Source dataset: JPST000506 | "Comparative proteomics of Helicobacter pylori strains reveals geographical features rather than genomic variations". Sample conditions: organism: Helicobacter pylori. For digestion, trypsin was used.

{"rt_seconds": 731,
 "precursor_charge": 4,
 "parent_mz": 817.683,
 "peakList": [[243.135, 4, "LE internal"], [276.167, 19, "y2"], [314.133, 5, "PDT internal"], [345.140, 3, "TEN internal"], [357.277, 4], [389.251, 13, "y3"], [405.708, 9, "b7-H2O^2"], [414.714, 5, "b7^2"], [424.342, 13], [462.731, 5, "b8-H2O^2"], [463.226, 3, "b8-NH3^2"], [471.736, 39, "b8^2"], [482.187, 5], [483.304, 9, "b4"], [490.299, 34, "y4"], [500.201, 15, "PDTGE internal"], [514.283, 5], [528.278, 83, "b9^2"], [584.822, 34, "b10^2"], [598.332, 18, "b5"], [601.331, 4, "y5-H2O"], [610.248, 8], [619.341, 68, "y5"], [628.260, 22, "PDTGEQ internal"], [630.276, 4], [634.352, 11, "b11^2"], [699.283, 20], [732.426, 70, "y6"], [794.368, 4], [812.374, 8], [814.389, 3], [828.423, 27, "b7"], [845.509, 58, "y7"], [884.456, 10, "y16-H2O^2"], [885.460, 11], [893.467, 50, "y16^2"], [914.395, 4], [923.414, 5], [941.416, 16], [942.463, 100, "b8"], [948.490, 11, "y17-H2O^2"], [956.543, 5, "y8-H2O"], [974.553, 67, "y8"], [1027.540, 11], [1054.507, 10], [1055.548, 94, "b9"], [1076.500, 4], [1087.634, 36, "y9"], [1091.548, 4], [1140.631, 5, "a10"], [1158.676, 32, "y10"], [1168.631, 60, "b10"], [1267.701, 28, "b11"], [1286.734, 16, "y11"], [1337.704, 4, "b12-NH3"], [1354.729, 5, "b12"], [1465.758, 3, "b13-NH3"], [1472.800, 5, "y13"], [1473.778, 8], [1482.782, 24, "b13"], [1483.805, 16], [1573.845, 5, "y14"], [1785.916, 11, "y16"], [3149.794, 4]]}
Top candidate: [Carbamidomethyl]-RLGVDTENLLVSQPDTGEQALEILETITR
Confidence: tentative
Neutral mass: 3266.703 Da